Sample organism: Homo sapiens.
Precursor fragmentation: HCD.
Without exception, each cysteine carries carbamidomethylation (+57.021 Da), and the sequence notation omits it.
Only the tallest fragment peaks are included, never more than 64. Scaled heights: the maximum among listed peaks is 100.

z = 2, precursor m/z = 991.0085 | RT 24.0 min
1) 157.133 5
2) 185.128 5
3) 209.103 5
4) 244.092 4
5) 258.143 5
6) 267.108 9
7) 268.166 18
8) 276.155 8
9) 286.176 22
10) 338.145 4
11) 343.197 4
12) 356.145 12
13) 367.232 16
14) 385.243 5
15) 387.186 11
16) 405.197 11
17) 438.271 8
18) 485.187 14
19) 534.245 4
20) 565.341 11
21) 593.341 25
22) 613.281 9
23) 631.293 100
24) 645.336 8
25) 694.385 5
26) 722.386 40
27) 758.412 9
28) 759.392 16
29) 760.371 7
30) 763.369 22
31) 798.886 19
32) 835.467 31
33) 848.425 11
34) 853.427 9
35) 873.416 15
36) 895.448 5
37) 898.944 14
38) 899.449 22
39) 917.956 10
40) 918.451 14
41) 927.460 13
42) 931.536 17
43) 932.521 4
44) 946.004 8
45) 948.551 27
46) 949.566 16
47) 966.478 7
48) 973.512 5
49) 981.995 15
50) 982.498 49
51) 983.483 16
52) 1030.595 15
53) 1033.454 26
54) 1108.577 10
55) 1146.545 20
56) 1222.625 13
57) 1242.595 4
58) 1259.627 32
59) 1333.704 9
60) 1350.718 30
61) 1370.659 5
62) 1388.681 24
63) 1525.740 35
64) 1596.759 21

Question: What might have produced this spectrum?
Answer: ALTVAHELLCNKPEEEK (firm, 99%)

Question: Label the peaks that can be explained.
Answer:
a2 157.133
b2 185.128
AH internal 209.103
y2-H2O 258.143
HE internal 267.108
b3-H2O 268.166
y2 276.155
b3 286.176
AHE internal 338.145
PEE internal 356.145
b4-H2O 367.232
b4 385.243
y3-H2O 387.186
y3 405.197
b5-H2O 438.271
PEEE internal 485.187
y4 534.245
a6 565.341
b6 593.341
y5-H2O 613.281
y5 631.293
a7 694.385
b7 722.386
y6 759.392
y12^2 763.369
y13^2 798.886
b8 835.467
y14^2 848.425
b15^2 853.427
y15^2 898.944
y15^2 13C 899.449
b16^2 917.956
b16^2 13C 918.451
b9 948.551
prec-H2O^2 981.995
prec-NH3^2 982.498
y8 1033.454
b10 1108.577
y9 1146.545
b11 1222.625
y10-NH3 1242.595
y10 1259.627
b12-NH3 1333.704
b12 1350.718
y11-H2O 1370.659
y11 1388.681
y12 1525.740
y13 1596.759

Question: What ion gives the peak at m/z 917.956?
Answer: That peak, m/z 917.956, is b16^2: the first 16 residues (ALTVAHELLCNKPEEE), charge 2+.